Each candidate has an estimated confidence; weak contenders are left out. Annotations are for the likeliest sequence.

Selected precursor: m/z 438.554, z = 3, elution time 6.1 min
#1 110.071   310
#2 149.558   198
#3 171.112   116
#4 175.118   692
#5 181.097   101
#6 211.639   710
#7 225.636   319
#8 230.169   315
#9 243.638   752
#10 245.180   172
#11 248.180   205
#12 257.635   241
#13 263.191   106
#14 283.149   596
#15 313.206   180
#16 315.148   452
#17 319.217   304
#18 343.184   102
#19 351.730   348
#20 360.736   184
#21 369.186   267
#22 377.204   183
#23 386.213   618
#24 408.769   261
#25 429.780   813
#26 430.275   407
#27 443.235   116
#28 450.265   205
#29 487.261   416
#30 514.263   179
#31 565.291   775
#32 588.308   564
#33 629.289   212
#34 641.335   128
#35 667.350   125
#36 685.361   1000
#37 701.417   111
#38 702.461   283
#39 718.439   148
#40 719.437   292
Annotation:
y1 +R: 175.118
y3 +PN: 386.213
y4 +T: 487.261
y5 +T: 588.308
y6 +P: 685.361
y6++: 343.184
b1 +[TMT6plex]-M[Oxidation]: 377.204
b2 +H: 514.263
b2++: 257.635
b3 +D: 629.289
b3++: 315.148
y3-NH3: 369.186
y6-H2O: 667.350
b2-CH4SO: 450.265
b3-CH4SO: 565.291
immonium H: 110.071
whole tag: 230.169
Shortlist:
* [TMT6plex]-M[Oxidation]HDPTTPNR: secure
Elemental formula: C51[13C]4H89N16[15N]O18S
Calculated mass: 1312.6397 Da
Share of listed intensity explained: 49%
Bonds covered: 7 of 8
From protein: peptide-methionine (S)-S-oxide reductase (CTHT_0074160, G0SI17)
Protein's organism: Chaetomium thermophilum

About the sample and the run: The sample was obtained from Thermochaetoides thermophila. The sample: strain: CGMCC 3.17990; material: mycelium; medium: CCM medium; time: 3 days growth; temperature: 30, 50 and 55 °C mixed in one TMT set; fraction: 7. The proteins had been digested by trypsin. Setup: Q Exactive Plus, HCD.